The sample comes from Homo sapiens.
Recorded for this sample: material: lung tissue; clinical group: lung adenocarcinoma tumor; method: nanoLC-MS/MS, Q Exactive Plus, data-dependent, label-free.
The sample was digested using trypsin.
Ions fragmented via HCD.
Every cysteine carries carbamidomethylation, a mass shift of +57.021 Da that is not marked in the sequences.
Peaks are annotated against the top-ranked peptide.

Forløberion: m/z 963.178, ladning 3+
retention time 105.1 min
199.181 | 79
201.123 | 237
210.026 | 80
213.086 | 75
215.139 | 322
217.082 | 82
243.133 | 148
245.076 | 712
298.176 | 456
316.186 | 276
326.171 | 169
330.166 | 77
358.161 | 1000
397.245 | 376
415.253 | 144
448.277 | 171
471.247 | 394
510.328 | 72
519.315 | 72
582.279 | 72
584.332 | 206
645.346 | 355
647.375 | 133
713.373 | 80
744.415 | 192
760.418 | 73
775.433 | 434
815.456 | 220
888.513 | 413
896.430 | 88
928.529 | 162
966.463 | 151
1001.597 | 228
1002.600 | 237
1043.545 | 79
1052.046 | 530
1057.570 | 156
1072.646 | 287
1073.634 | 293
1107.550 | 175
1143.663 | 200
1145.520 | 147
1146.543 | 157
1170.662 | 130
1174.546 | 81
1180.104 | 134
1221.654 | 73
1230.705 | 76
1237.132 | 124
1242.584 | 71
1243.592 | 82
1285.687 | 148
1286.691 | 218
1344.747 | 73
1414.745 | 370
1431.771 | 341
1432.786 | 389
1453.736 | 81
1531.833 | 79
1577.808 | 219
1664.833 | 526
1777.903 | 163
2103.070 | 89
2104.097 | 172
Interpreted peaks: y5 (645.346) | y6 (744.415) | y7 (815.456) | y8 (928.529) | y9 (1057.570) | y10 (1170.662) | y11 (1285.687) | y12 (1414.745) | y13 (1577.808) | y14 (1664.833) | y15 (1777.903) | y18 (2103.070) | y18^2+ (1052.046) | y21^2+ (1180.104) | b2 (215.139) | b3 (316.186) | b4 (415.253) | y18-NH3^2+ (1043.545) | y19-NH3^2+ (1107.550) | b3-H2O (298.176) | b4-H2O (397.245) | b5-H2O (510.328) | int PDL (326.171) | int EDL (358.161) | int DLEL (471.247) | y11 isotope (1286.691)
Matches:
* TLTVLGAQPDLLSYEDLELAVGHLYR selected as M+1 (prob. 90%)
Modifications: none
Cleavages seen: 16 of 25
From protein: MMS19 nucleotide excision repair protein homolog (MMS19, Q96T76)
Residues: 466-491
Protein's organism: Homo sapiens
Observed mass: 2886.512 Da (M+1 peak)
Stretches of unproven order: T1-L2, G6-Q8, P9-L11, G22-R26